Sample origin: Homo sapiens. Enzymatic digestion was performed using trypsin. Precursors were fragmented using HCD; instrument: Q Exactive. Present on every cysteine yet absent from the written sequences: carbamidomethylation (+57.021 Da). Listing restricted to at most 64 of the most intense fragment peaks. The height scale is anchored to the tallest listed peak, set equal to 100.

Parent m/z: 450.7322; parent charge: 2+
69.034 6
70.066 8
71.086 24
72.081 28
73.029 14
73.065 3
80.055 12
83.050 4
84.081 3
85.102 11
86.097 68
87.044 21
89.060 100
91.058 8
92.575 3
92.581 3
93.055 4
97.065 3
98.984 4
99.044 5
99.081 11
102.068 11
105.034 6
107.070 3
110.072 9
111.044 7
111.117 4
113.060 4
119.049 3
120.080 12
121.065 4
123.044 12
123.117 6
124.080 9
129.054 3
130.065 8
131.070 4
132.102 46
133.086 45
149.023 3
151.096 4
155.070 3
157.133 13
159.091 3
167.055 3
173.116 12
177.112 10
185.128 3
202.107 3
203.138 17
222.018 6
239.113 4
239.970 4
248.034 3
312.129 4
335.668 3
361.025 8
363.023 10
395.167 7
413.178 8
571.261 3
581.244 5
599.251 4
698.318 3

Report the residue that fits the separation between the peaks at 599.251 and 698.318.
Observed 99.067, residue mass 99.068, matched to valine (V).

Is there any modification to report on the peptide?
No.

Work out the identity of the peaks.
- 132.102: y1 +L
- 203.138: y2 +A
- 312.129: b3 +SSH
- 413.178: b4 +T
- 599.251: b5 +W
- 698.318: b6 +V
- 185.128: y2-H2O
- 395.167: b4-H2O
- 581.244: b5-H2O
- 571.261: a5
- 72.081: Imm-V
- 86.097: Imm-L/I
- 110.072: Imm-H
- 159.091: Imm-W

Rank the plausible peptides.
SSHTWVAL [firm]

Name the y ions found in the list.
y1 and y2.

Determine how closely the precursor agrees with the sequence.
Computed m/z 450.7323, giving -0.3 ppm error.

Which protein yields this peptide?
Sodium/potassium-transporting ATPase subunit alpha-3 (ATP1A3, P13637), residues 404 to 411.

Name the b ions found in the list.
b3, b4, b5 and b6.